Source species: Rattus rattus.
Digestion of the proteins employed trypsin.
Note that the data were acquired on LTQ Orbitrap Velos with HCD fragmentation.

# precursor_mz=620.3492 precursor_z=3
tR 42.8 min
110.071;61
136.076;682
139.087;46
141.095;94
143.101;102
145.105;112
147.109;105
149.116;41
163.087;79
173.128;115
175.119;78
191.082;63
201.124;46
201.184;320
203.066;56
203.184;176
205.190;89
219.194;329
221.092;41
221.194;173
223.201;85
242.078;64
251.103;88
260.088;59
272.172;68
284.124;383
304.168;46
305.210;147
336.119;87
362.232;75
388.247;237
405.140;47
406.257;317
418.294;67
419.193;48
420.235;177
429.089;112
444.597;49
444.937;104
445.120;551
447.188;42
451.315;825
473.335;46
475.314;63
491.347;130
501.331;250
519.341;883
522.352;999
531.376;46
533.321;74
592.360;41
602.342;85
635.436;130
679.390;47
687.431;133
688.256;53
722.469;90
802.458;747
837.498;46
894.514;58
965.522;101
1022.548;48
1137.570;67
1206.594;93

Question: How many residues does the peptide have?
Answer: It has 12 residues.

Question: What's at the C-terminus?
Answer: K, that is, lysine.

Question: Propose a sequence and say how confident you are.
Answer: (itraq8)-TLPADYGDSLAK(itraq8)
Est. probability: 0.99

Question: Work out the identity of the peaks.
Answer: immonium Y = 136.08, internal-SL-CO = 173.13, internal-SL = 201.12, internal-DS = 203.07, internal-YG = 221.09, internal-GDS-H2O = 242.08, internal-GDS = 260.09, internal-PAD = 284.12, whole tag = 305.21, internal-DYG = 336.12, b1 = 406.26, internal-PADY = 447.19, y1 = 451.32, a2 = 491.35, b2-H2O = 501.33, b2 = 519.34, y2 = 522.35, y3 = 635.44, b4 = 687.43, y4 = 722.47, b5 = 802.46, y5 = 837.50, y6 = 894.51, b6 = 965.52, b7 = 1022.55, b8 = 1137.57, b9-H2O = 1206.59

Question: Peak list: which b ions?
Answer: b1, b2, b4, b5, b6, b7 and b8.